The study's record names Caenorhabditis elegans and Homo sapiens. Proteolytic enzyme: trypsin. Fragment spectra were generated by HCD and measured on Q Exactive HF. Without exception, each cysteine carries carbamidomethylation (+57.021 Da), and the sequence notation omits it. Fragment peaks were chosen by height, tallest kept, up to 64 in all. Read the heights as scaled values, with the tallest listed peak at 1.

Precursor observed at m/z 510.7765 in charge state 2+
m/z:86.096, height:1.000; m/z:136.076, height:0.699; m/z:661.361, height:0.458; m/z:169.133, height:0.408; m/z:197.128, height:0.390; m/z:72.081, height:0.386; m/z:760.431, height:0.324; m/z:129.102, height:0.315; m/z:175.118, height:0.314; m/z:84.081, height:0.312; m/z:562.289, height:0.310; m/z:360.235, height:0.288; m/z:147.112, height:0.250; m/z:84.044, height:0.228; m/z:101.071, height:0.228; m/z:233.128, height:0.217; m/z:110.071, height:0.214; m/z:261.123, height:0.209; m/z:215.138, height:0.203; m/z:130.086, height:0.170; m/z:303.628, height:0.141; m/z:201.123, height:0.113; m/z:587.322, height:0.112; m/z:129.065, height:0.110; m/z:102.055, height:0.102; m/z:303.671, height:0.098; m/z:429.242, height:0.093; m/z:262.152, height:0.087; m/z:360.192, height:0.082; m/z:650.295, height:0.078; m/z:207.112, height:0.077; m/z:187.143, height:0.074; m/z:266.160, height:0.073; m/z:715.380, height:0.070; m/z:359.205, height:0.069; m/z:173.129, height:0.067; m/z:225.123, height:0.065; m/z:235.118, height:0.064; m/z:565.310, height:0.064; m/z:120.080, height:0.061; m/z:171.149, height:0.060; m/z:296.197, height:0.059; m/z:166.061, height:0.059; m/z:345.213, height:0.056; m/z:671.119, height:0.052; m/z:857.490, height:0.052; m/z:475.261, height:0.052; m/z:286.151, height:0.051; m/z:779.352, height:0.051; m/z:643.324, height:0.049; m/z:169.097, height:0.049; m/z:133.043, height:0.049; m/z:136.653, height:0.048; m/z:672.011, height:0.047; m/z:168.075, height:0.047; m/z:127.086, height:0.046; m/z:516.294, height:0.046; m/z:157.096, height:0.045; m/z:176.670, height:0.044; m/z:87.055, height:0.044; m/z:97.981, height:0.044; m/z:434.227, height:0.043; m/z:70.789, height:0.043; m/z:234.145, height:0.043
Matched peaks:
y1: 175.12
y3: 360.24
y4: 475.26
y5: 562.29
y6: 661.36
y7: 760.43
y8: 857.49
y8++: 429.24
b2: 261.12
b3: 360.19
a2: 233.13
int(PVV): 296.20
Imm-V: 72.08
Imm-K-NH3: 84.08
Imm-Y: 136.08
Call: YPVVSDGKR
Assignment confidence: 99%
Competing matches: none
Calculated monoisotopic mass: 1019.5400 Da | Precursor error: -1.5 ppm | Bonds covered: 7 of 8 | Protein: Procollagen-lysine,2-oxoglutarate 5-dioxygenase 1 (PLOD1, Q02809) | Residues: 142-150 | Protein's organism: Homo sapiens | Stretches of unproven order: G7-K8